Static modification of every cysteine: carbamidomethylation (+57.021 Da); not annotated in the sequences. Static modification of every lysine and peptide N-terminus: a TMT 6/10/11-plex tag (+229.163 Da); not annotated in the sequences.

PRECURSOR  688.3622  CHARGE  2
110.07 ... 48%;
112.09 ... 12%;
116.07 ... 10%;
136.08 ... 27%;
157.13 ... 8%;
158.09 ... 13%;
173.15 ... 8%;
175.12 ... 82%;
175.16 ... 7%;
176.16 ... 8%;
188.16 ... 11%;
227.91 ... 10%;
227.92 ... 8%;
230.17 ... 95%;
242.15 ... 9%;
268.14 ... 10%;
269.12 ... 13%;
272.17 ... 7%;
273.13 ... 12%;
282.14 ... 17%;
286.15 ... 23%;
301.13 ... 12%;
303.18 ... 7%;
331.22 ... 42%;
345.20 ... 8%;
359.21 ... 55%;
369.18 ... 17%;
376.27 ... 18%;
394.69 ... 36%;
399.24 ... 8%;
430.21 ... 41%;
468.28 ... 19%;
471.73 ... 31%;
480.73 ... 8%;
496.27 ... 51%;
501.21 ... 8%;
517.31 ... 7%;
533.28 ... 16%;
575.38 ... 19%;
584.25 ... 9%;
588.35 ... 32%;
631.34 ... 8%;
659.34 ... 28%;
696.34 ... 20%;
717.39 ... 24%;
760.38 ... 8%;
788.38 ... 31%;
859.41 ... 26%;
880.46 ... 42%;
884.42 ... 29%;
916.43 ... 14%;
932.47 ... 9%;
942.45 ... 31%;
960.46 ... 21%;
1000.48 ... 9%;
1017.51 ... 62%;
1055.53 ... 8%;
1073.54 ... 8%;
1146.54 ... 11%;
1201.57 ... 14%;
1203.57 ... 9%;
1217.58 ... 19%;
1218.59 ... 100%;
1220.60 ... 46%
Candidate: EHYEATIQR - 99%
Modifications: only the fixed ones
Calculated mass: 1374.7095 Da
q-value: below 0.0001
Species: Homo sapiens
Order taken from the database: none
Labelled peaks: 110.07 is immonium H | 112.09 is immonium R-NH3 | 136.08 is immonium Y | 158.09 is y1-NH3 | 175.12 is y1 | 230.17 is cleaved tag | 242.15 is int IQ | 273.13 is int HY-CO | 286.15 is y2-NH3 | 301.13 is int HY | 303.18 is y2 | 331.22 is a1 | 359.21 is b1 | 394.69 is b4++ | 399.24 is y3-NH3 | 430.21 is b5++ | 468.28 is a2 | 471.73 is b6-H2O++ | 480.73 is b6++ | 496.27 is b2 | 501.21 is int HYEA | 517.31 is y4 | 588.35 is y5 | 631.34 is a3 | 659.34 is b3 | 717.39 is y6 | 760.38 is a4 | 788.38 is b4 | 859.41 is b5 | 880.46 is y7 | 932.47 is a6 | 942.45 is b6-H2O | 960.46 is b6 | 1000.48 is y8-NH3 | 1017.51 is y8 | 1055.53 is b7-H2O | 1073.54 is b7

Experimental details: Taxon: Homo sapiens. The study asks how N-glycosylation and ER quality control factors limit plasma membrane trafficking of PMP22 and its Charcot-Marie-Tooth disease variants. Myc-tagged wild type, glycosylation-deficient N41Q and unstable L16P PMP22 were expressed in HEK293 cells and co-immunoprecipitated with anti-myc beads; interacting proteins were quantified by TMT 6-plex against mock (untagged) controls. Digestion of the proteins employed trypsin. The fragments were produced by HCD.